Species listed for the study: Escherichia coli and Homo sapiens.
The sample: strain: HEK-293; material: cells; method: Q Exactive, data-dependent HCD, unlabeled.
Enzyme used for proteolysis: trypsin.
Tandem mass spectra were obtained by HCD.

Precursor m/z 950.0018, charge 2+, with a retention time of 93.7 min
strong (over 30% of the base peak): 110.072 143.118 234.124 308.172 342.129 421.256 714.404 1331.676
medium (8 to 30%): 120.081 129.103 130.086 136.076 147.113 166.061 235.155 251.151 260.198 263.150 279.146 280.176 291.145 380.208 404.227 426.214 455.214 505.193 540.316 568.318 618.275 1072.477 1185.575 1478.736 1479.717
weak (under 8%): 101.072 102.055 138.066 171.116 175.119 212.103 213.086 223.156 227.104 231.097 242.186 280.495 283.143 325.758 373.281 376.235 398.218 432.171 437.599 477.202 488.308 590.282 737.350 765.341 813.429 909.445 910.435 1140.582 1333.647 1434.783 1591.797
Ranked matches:
  [Carbamidomethyl]-LHLFPDEYIPEDILK	0.50
  LH[Carbamidomethyl]LFPDEYIPEDILK	0.35
Localization is not certain.
Species: Homo sapiens
Precursor neutral mass: 1897.989 Da
Interpreted peaks, taking the likeliest candidate: 102.055 imm(E), 110.072 imm(H), 120.081 imm(F), 129.103 y1-H2O, 130.086 y1-NH3, 136.076 imm(Y), 143.118 a1, 147.113 y1, 171.116 b1, 213.086 internal PD, 223.156 internal HL-CO, 227.104 internal PE, 242.186 y2-H2O, 251.151 internal HL, 260.198 y2, 280.176 a2, 308.172 b2, 342.129 internal PDE, 373.281 y3, 398.218 internal HLF, 421.256 b3, 455.214 internal IPED, 488.308 y4, 505.193 internal PDEY, 568.318 b4, 618.275 internal PDEYI, 714.404 y6, 909.445 b7, 1331.676 y11, 1478.736 y12